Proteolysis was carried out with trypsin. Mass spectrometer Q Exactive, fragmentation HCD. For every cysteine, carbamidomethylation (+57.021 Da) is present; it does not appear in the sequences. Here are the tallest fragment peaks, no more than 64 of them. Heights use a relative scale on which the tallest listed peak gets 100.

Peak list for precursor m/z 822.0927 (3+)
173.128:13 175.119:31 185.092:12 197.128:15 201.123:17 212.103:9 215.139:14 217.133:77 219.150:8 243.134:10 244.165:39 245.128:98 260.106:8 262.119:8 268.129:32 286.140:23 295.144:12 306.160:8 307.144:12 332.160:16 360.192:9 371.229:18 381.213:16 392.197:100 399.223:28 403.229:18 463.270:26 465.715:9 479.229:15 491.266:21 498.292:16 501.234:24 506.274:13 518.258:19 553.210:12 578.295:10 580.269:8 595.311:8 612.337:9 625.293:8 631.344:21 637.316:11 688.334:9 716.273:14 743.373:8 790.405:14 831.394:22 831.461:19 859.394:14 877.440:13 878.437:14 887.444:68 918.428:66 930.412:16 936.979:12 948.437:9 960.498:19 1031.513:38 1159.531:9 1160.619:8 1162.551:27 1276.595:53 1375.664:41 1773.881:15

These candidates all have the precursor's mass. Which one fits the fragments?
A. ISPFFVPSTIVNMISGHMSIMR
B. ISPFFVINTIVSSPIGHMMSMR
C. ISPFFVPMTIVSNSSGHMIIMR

Answer: A

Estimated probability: 99%
Assignments: 175.119 (y1), 306.160 (y2), 506.274 (y4), 637.316 (y5), 831.394 (y7), 918.428 (y8), 1031.513 (y9), 1162.551 (y10), 1276.595 (y11), 1375.664 (y12), 688.334 (y12^2), 1773.881 (y16), 887.444 (y16^2), 936.979 (y17^2), 201.123 (b2), 245.128 (y4-17^2), 878.437 (y16-18^2), 173.128 (a2), 185.092 (int(SP)), 197.128 (int(VP)), 215.139 (int(TI)), 268.129 (int(PST-18)), 286.140 (int(PST)), 295.144 (int(FF)), 332.160 (int(SPF)), 392.197 (int(PFF)), 399.223 (int(PSTI)), 479.229 (int(SPFF)), 491.266 (int(PFFV)), 498.292 (int(PSTIV)), 612.337 (int(PSTIVN))